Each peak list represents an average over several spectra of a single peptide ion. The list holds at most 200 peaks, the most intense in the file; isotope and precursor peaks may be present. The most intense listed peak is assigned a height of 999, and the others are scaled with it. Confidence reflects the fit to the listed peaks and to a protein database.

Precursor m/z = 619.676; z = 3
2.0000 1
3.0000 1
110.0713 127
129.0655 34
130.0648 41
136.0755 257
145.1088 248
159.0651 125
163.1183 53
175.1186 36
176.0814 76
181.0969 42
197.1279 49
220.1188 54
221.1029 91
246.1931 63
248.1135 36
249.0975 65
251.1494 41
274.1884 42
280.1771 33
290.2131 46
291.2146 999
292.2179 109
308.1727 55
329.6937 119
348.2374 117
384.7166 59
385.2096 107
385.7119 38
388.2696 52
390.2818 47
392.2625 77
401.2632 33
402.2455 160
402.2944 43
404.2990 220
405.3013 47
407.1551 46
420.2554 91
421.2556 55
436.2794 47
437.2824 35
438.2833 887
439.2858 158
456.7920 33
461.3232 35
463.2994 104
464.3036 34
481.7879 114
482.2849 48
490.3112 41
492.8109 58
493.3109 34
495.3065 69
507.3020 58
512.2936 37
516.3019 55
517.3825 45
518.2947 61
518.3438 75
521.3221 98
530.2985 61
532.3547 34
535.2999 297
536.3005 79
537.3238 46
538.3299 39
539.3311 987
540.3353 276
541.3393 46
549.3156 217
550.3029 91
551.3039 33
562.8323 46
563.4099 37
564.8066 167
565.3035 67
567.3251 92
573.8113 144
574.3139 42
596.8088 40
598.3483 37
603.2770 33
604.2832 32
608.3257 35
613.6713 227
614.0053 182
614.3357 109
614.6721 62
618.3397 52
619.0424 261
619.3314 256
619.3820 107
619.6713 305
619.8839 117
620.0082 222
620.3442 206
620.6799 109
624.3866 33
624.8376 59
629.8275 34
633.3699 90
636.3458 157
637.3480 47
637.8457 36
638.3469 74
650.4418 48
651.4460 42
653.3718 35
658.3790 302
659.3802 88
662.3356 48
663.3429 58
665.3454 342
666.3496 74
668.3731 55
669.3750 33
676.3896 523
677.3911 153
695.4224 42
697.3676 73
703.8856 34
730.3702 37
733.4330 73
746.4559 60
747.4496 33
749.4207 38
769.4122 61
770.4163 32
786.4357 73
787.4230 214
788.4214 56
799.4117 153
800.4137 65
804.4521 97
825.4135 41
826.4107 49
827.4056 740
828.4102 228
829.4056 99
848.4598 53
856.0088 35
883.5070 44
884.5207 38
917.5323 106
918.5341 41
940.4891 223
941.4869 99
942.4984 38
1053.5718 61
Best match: [iTRAQ4plex]-YLNEYILQHTFK[iTRAQ4plex] - very high
Modifications: an iTRAQ 4-plex tag on the N-terminus and an iTRAQ 4-plex tag on K12; Elemental formula: C83[13C]6H133N19[15N]2O22; Calculated monoisotopic mass: 1856.0076 Da; Share of listed intensity explained: 58%; Bond coverage: 9 of 11
Peak identities:
110.0713	Imm-H
136.0755	Imm-Y
145.1088	tag ion
274.1884	y1-NH3
280.1771	a1
291.2146	y1
292.2179	y1 13C
308.1727	b1
329.6937	y4-H2O 2+
407.1551	int NEY
438.2833	y2
439.2858	y2 13C
507.3020	a3
518.2947	int YILQ
521.3221	y3-H2O
535.2999	b3
536.3005	b3 13C
539.3311	y3
540.3353	y3 13C
541.3393	y3 13C2
613.6713	prec-H2O 3+
614.0053	prec-H2O 3+ 13C
614.3357	prec-H2O 3+ 13C2
614.6721	prec-H2O 3+ 13C3
619.6713	prec 3+
620.0082	prec 3+ 13C
620.3442	prec 3+ 13C2
620.6799	prec 3+ 13C3
658.3790	y4-H2O
659.3802	y4-H2O 13C
676.3896	y4
677.3911	y4 13C
786.4357	y5-H2O
787.4230	y5-NH3
788.4214	y5-NH3 13C
799.4117	a5
800.4137	a5 13C
804.4521	y5
827.4056	b5
828.4102	b5 13C
829.4056	b5 13C2
917.5323	y6
918.5341	y6 13C
940.4891	b6
941.4869	b6 13C
942.4984	b6 13C2
1053.5718	b7

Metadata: Derived from Plasmodium falciparum. Fragmented using HCD.